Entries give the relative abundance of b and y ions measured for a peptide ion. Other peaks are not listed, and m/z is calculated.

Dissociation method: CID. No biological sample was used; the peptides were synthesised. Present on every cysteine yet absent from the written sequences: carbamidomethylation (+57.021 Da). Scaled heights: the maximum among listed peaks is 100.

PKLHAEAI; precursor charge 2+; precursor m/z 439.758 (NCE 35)
132.102 5 y1
203.139 15 y2
226.155 6 b2
274.171 1 b5^2
332.182 3 y3
339.239 26 b3
374.211 100 b7^2
391.232 2 y7^2
403.219 7 y4
476.298 18 b4
540.278 6 y5
547.335 9 b5
653.362 13 y6
676.378 19 b6
747.415 14 b7
781.457 4 y7

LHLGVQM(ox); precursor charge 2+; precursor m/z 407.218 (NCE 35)
166.053 51 y1
211.132 1 b4^2
251.150 19 b2
260.666 1 b5^2
294.112 30 y2
324.695 4 b6^2
350.676 14 y6^2
364.234 12 b3
393.180 7 y3
421.256 3 b4
450.202 7 y4
520.324 62 b5
563.286 19 y5
648.383 100 b6
700.345 3 y6

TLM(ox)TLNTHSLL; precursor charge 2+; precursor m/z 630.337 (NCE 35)
215.139 7 b2
245.186 3 y2
332.218 1 y3
362.174 4 b3
463.222 3 b4
464.731 4 b8^2
469.277 5 y4
508.247 16 b9^2
523.271 57 y9^2
564.790 100 b10^2
570.325 9 y5
576.306 18 b5
579.813 7 y10^2
684.367 29 y6
690.349 6 b6
791.397 2 b7
797.452 8 y7
898.499 28 y8
928.456 7 b8
1015.488 9 b9
1045.535 32 y9
1128.572 7 b10

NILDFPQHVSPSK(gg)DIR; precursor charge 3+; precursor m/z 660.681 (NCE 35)
228.134 5 b2
288.203 7 y2
341.218 4 b3
456.245 2 b4
458.746 1 y7^2
483.246 2 b8^2
508.280 1 y8^2
576.810 4 y9^2
603.314 4 b5
624.822 2 b11^2
640.839 1 y10^2
645.368 1 y4
689.365 15 y11^2
762.900 27 y12^2
820.413 41 y13^2
829.453 7 y6
846.921 12 b14^2
876.955 100 y14^2
916.485 3 y7

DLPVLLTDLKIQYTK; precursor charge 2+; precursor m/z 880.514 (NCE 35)
326.171 3 b3
411.224 5 y3
425.239 7 b4
538.324 10 b5
539.282 9 y4
611.856 2 y10^2
651.408 7 b6
652.366 13 y5
668.398 13 y11^2
717.932 2 y12^2
752.455 6 b7
766.458 100 y13^2
780.461 9 y6
807.461 2 b14^2
823.000 18 y14^2
867.482 2 b8
893.545 11 y7
980.566 5 b9
1008.572 13 y8
1108.661 3 b10
1109.620 33 y9
1221.745 6 b11
1222.704 29 y10
1335.788 11 y11
1349.804 5 b12
1434.857 2 y12
1512.867 2 b13
1531.909 2 y13
1613.915 2 b14

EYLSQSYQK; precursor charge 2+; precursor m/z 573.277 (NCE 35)
275.171 13 y2
293.113 13 b2
370.682 3 y6^2
406.197 8 b3
427.224 30 y7^2
438.235 16 y3
493.229 3 b4
508.756 6 y8^2
525.267 88 y4
621.288 3 b5
653.325 40 y5
708.320 2 b6
740.357 100 y6
853.441 31 y7
999.442 4 b8

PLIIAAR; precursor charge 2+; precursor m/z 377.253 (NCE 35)
175.119 2 y1
211.144 47 b2
246.156 3 y2
317.193 13 y3
324.228 20 b3
430.277 41 y4
437.312 5 b4
508.349 1 b5
543.361 100 y5
656.445 9 y6

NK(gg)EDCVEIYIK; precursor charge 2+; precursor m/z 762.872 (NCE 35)
260.197 10 y2
357.188 41 b2
423.260 58 y3
486.231 25 b3
495.203 2 b7^2
520.260 1 y8^2
536.344 37 y4
551.745 2 b8^2
601.258 17 b4
633.277 12 b9^2
665.387 32 y5
689.819 5 b10^2
705.850 68 y10^2
860.357 16 b6
924.486 29 y7
989.399 18 b7
1039.513 60 y8
1102.483 36 b8
1168.555 100 y9
1265.547 18 b9
1378.631 16 b10

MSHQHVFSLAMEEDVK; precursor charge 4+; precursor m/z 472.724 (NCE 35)
246.181 4 y2
310.150 3 y5^2
361.208 2 y3
375.671 24 y6^2
380.187 7 b10^3
411.189 4 y7^2
423.867 2 b11^3
490.251 11 y4
509.895 2 b13^3
534.258 16 b9^2
548.238 4 b14^3
569.777 100 b10^2
581.261 1 b15^3
619.293 25 y5
621.256 3 b5
635.297 19 b11^2
699.818 5 b12^2
750.334 10 y6

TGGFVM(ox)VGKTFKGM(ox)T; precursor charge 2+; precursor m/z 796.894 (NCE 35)
363.166 2 b4
452.217 2 y4
462.235 3 b5
599.286 3 y5
609.270 2 b6
615.815 3 y11^2
635.337 2 b12^2
663.847 2 b13^2
700.333 6 y6
708.339 4 b7
717.860 3 y13^2
737.365 5 b14^2
746.370 5 y14^2
765.360 100 b8
828.428 2 y7
885.450 11 y8
893.455 2 b9
984.518 5 y9
994.503 2 b10
1131.554 6 y10
1141.571 4 b11
1230.622 1 y11
1269.666 5 b12

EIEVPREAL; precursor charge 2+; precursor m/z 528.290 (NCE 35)
243.134 3 b2
372.177 4 b3
407.227 4 y7^2
462.743 9 b8^2
463.769 3 y8^2
471.245 6 b4
488.283 1 y4
585.336 100 y5
684.404 7 y6
813.446 10 y7
924.479 1 b8

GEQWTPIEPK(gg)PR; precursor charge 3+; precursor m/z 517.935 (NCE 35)
175.119 3 y1
187.071 22 b2
257.658 5 y3^2
272.172 14 y2
306.185 60 y4^2
315.130 20 b3
370.706 17 y5^2
427.248 3 y6^2
475.775 100 y7^2
501.209 35 b4
526.298 44 y8^2
602.257 19 b5
611.362 62 y4
619.338 78 y9^2
640.817 3 b10^2
683.367 55 y10^2
689.344 5 b11^2
699.310 5 b6
740.405 12 y5
747.889 2 y11^2
812.394 9 b7
941.436 7 b8
950.542 5 y7
1051.589 1 y8

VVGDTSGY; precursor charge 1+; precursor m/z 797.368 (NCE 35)
239.103 4 y2
256.166 3 b3
326.135 12 y3
371.193 14 b4
427.182 33 y4
472.240 58 b5
542.209 16 y5
559.272 57 b6
599.231 100 y6
616.294 93 b7
698.299 15 y7

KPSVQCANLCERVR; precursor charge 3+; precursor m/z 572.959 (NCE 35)
215.648 2 y3^2
226.155 3 b2
430.288 1 y3
499.758 1 b9^2
509.267 1 y8^2
559.331 1 y4
589.282 3 y9^2
644.295 2 b11^2
653.311 10 y10^2
702.845 14 y11^2
746.361 32 y12^2
771.382 2 b7
794.888 100 y13^2